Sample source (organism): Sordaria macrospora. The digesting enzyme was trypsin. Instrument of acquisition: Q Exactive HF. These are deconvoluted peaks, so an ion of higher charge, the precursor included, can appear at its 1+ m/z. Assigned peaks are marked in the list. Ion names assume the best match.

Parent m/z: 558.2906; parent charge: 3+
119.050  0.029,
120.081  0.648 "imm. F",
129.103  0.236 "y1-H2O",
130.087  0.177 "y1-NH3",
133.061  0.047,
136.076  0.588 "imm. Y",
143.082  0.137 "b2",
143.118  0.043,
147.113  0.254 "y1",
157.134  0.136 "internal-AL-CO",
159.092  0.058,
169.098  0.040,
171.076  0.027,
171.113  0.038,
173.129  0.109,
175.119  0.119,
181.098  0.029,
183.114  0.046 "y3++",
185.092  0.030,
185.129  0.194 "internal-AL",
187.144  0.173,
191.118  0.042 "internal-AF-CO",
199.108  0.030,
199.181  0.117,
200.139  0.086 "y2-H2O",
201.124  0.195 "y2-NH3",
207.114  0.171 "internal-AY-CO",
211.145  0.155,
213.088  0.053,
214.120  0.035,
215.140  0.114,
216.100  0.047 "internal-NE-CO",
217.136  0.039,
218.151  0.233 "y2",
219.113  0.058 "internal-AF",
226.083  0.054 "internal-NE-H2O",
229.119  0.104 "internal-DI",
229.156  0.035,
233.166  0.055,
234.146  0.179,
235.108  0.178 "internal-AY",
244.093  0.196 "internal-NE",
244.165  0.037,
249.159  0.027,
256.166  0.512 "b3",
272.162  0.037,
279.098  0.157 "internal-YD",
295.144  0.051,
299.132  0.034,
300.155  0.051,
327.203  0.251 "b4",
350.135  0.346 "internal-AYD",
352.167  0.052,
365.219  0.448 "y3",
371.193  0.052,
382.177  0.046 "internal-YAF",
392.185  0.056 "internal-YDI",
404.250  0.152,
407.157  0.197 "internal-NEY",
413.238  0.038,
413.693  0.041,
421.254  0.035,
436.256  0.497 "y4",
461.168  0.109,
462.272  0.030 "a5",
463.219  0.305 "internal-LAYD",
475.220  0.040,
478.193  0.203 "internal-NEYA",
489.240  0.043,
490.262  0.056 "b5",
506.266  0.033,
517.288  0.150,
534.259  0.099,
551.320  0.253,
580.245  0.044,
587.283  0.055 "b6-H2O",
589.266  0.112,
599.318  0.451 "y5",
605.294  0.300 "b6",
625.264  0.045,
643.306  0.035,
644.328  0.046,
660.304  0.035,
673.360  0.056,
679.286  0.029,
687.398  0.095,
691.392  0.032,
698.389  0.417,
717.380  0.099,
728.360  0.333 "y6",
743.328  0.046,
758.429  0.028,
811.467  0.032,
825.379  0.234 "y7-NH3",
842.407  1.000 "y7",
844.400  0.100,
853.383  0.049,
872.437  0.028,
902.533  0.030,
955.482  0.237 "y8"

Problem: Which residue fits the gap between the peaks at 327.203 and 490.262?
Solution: Taking the difference yields 163.059, in agreement with tyrosine (Y), residue mass 163.063.

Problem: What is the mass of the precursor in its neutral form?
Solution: Taking the proton mass 1.00728 off the m/z and then multiplying by 3 gives 1671.850 Da.

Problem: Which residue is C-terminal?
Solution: Lysine, i.e. K.

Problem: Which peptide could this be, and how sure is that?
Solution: AALAYDIINEYAFAK, firm

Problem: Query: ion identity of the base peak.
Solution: At m/z 842.407: y7, corresponding to the last 7 residues (NEYAFAK), charge 1+.

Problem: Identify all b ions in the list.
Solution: b2, b3, b4, b5 and b6.

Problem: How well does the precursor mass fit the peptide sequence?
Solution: A theoretical m/z of 558.2909 puts the error at -0.5 ppm.